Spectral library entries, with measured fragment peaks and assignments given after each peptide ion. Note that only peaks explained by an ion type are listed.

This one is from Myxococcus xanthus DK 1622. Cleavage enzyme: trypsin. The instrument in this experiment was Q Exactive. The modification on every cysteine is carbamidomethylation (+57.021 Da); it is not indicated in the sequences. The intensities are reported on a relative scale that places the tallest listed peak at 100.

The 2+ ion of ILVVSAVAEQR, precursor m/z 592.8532
[86.0971, 100] immonium L/I
[101.0713, 7] immonium Q
[102.0554, 13] immonium E
[175.1187, 36] y1
[199.1806, 38] a2
[227.1751, 55] b2
[303.1772, 14] y2
[326.2422, 10] b3
[673.3604, 8] y6
[760.3935, 31] y7
[859.4630, 27] y8
[958.5372, 21] y9
How sure: almost certain